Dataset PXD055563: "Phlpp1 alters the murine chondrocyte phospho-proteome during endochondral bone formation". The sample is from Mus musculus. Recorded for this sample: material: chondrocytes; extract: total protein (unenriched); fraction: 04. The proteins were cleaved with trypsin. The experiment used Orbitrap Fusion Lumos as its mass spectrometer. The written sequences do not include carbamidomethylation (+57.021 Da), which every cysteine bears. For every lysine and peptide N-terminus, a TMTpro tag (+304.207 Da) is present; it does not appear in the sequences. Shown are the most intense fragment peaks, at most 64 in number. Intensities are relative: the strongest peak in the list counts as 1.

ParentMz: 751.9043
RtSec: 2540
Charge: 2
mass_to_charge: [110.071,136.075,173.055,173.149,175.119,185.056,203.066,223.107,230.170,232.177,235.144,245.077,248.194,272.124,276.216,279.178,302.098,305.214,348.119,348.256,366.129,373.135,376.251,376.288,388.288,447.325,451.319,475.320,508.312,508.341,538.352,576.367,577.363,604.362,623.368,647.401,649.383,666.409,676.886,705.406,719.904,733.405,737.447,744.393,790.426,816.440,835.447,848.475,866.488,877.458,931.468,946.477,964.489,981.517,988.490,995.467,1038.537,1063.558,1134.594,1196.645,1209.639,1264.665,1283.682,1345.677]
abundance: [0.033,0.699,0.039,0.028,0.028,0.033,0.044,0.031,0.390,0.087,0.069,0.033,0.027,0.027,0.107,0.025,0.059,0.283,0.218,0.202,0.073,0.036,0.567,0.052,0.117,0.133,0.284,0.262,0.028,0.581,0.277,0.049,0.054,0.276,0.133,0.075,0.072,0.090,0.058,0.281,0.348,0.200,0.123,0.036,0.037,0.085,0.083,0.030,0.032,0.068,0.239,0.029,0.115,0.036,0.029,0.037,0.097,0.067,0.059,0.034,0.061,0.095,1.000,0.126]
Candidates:
  AVEEM[Oxidation]N[Deamidated]GK: 99%
Elemental formula: C51[13C]14H109N11[15N]4O22S | Matched intensity: 47% | Cleavages seen: 7 of 7 | Order taken from the database: none
Annotated peaks: y1 at 451.319; y2 at 508.341; y3 at 623.368; b1 at 376.251; b2 at 475.320; b3 at 604.362; b4 at 733.405; b6 at 995.467; y5-64 at 835.447; y6-64 at 964.489; y7-64 at 1063.558; b5-64 at 816.440; b6-64 at 931.468; b7-64 at 988.490; a1 at 348.256; a2 at 447.325; a3 at 576.367; a4 at 705.406; precursor-64(2+) at 719.904; whole tag at 305.214